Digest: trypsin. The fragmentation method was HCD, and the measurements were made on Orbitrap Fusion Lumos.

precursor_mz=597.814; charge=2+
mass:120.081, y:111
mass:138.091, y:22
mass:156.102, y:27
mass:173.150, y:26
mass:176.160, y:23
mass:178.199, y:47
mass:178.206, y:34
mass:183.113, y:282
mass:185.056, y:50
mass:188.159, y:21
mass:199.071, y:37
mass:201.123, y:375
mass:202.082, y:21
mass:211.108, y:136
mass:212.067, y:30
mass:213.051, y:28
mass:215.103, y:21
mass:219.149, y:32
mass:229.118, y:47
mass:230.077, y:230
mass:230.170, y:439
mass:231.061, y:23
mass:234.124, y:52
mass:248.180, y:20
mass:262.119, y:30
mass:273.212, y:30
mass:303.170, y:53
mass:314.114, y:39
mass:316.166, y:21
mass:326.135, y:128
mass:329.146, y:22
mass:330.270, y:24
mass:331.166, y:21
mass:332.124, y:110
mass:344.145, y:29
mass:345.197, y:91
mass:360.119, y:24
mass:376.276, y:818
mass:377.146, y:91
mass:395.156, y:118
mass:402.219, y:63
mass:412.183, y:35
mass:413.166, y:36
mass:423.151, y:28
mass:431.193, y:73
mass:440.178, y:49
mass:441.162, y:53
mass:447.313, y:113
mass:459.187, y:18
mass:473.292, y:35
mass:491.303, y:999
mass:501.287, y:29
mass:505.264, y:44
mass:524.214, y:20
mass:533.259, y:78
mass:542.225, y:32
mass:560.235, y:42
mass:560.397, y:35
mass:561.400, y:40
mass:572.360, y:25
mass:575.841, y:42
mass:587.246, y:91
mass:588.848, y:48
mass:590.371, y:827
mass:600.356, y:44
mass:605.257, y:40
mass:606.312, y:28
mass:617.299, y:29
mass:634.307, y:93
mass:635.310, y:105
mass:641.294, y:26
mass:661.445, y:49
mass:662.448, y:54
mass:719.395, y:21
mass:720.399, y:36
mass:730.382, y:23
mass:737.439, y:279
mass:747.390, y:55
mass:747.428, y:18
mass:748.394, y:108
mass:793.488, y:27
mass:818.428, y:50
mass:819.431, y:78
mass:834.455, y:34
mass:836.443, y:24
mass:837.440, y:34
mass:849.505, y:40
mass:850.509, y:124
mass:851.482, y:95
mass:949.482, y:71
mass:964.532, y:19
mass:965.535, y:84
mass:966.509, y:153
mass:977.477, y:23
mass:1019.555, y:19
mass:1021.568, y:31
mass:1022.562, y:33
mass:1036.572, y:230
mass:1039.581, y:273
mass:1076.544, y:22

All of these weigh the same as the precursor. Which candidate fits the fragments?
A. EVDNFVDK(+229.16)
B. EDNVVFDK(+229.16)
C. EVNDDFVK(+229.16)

The answer is A. Ion matches (b and y): 9 for A, 3 for B and 4 for C.

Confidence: very strong
Labelled peaks:
- imm F, 120.081
- a(2), 201.123
- internal DN-CO, 202.082
- b(2)-H2O, 211.108
- internal VD, 215.103
- b(2), 229.118
- internal DN, 230.077
- whole tag, 230.170
- internal NF-CO, 234.124
- internal NF, 262.119
- b(3)-H2O, 326.135
- internal VDN, 329.146
- b(3), 344.145
- y(1), 376.276
- internal DNF, 377.146
- b(4)-H2O, 440.178
- b(4)-NH3, 441.162
- y(2)-H2O, 473.292
- y(2), 491.303
- y(3)-H2O, 572.360
- b(5)-H2O, 587.246
- y(3), 590.371
- b(5), 605.257
- y(4), 737.439
- y(5)-NH3, 834.455
- y(5), 851.482
- y(6)-NH3, 949.482
- y(6), 966.509